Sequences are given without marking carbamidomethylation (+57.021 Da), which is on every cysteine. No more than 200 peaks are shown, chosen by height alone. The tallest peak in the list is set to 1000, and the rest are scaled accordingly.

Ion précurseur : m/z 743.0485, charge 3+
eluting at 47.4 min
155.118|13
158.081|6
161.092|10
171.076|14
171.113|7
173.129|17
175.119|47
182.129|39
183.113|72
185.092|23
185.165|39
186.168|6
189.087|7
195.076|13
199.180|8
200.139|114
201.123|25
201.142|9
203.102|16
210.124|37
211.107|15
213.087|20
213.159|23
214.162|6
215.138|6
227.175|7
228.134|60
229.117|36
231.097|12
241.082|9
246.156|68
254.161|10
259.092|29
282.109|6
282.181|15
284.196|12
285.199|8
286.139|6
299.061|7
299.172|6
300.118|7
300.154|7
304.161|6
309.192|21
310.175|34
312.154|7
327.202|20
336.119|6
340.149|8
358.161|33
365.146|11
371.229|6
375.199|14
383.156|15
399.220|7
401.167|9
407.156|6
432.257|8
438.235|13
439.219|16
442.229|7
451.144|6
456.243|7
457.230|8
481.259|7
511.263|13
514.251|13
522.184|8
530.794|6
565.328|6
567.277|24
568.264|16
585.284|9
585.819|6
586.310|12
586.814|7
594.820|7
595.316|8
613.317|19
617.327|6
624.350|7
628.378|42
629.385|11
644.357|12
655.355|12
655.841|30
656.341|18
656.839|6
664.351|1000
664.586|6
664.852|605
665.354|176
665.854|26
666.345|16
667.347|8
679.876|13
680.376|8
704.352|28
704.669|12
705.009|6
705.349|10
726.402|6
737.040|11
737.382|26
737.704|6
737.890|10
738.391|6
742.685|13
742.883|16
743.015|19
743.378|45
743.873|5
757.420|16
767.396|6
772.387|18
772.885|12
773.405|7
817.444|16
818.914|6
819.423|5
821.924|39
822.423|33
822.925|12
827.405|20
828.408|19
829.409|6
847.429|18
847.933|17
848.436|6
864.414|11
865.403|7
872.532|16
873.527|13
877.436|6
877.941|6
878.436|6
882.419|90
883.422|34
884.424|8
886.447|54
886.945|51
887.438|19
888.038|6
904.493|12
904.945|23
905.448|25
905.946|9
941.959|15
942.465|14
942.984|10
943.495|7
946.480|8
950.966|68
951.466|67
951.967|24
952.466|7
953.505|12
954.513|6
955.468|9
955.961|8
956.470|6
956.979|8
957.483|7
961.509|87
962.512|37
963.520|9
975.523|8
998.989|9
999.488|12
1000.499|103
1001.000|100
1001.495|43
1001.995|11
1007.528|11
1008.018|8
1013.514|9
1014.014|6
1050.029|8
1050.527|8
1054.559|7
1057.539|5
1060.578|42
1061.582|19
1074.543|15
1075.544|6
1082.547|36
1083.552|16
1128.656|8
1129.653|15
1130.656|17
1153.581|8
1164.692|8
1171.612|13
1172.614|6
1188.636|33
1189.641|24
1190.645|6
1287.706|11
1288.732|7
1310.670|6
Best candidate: QVVEEVTDPRQEISLEEAR, 99%
PTMs: none
Elemental formula: C93H155N27O36
Calculated monoisotopic mass: 2226.1128 Da
Backbone bonds with an ion: 15 of 18
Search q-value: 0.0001
Observed mass: 2226.124 Da
Residues whose order the peaks leave open: T7-D8, P9-R10, L15-E16
Labelled peaks: y11 2+ at 664.351; y11 2+ isotope at 664.852; y11 2+ 2nd isotope at 665.354; a2 at 200.139; y17 2+ at 1000.499; y17 2+ isotope at 1001.000; b8-H2O at 882.419; internal-VT-H2O at 183.113; y16 2+ at 950.966; y2 at 246.156; y16 2+ isotope at 951.466; b2 at 228.134; y15 2+ at 886.447; y15 2+ isotope at 886.945; y1 at 175.119; y17 2+ 2nd isotope at 1001.495; y14 2+ at 821.924; b2-H2O at 210.124; internal-VE at 229.117; b3-NH3 at 310.175; b8-H2O isotope at 883.422; y14 2+ isotope at 822.423; internal-VEE at 358.161; y11-NH3 2+ at 655.841; internal-EE at 259.092; y6 at 704.352; y11 2+ 3rd isotope at 665.854; internal-VT at 201.123; y16 2+ 2nd isotope at 951.967; b5-H2O at 567.277; internal-DP-CO at 185.092; b3-H2O at 309.192; b3 at 327.202; internal-DP at 213.087; y11-NH3 2+ isotope at 656.341; y13 2+ at 772.387; internal-VT-CO at 173.129; b6-H2O at 666.345; b4-NH3 at 439.219; b5-NH3 at 568.264; y7 at 817.444; y9 at 1074.543; b2-NH3 at 211.107; y16-H2O 2+ at 941.959; y16-H2O 2+ isotope at 942.465; y3 at 375.199; b4-H2O at 438.235; internal-PRQE at 511.263; internal-EE-CO at 231.097; y13 2+ isotope at 772.885; y14 2+ 2nd isotope at 822.925; precursor-H2O 3+ at 737.040; y17 2+ 3rd isotope at 1001.995; y6 isotope at 705.349; internal-PR at 254.161; a2 isotope at 201.142; b5 at 585.284; internal-EE-H2O at 241.082; y18 2+ isotope at 1050.527; b10 at 1153.581; b8-H2O 2nd isotope at 884.424; b6-H2O isotope at 667.347; internal-VVEE at 457.230; y18 2+ at 1050.029; y8 at 946.480; internal-VEE-H2O at 340.149; b4 at 456.243; y16 2+ 3rd isotope at 952.466; internal-PRQEI at 624.350; y9 isotope at 1075.544; y15-H2O 2+ isotope at 877.941; y15-H2O 2+ at 877.436; b7-H2O at 767.396; y11-NH3 2+ 2nd isotope at 656.839; y5 at 617.327; y15-H2O 2+ 2nd isotope at 878.436; y11-NH3 at 1310.670

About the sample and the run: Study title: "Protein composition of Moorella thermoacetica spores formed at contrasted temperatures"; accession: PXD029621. The sample was prepared from Moorella thermoacetica ATCC 39073. Sample conditions: strain: ATCC 39073; material: spores; treatment: sporulation at 55 °C; medium: meat liver agar; extract: total spore protein extract. Protein digestion was performed with trypsin. Peptides were fragmented with HCD and the spectra were recorded on Exactive Plus.